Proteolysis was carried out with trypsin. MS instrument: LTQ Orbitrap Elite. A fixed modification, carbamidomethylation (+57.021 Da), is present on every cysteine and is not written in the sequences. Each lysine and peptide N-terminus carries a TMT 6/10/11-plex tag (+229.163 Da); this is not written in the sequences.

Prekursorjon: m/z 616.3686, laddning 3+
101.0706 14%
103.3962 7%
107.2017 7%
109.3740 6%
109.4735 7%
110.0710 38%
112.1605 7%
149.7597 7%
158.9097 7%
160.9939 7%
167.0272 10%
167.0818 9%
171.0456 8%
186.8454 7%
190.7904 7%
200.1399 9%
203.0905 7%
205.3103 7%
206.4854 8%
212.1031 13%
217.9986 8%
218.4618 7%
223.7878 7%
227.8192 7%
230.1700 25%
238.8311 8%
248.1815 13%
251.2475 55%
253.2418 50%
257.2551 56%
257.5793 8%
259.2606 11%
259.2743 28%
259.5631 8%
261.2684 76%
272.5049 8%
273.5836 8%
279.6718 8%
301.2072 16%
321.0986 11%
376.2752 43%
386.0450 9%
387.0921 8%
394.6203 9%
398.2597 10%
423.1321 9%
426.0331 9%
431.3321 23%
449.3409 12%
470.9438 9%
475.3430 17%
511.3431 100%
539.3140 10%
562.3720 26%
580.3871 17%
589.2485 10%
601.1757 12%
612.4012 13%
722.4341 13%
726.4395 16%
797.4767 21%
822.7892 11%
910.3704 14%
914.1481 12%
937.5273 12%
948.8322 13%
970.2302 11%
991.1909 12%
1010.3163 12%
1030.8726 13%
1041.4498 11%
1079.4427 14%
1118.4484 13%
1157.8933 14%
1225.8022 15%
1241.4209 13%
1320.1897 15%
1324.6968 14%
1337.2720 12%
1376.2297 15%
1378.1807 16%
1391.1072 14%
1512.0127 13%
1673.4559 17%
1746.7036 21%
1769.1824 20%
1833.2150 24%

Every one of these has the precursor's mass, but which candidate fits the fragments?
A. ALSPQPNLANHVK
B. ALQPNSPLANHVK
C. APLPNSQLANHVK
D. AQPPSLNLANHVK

It is C, APLPNSQLANHVK.

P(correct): 99%
Fragment matches: 511.34 b3; 376.28 y1; 110.07 imm H; 230.17 cleaved tag; 797.48 y5; 475.34 y2; 301.21 b1; 726.44 y4; 101.07 imm Q; 722.43 b5; 612.40 y3; 937.53 b7; 398.26 b2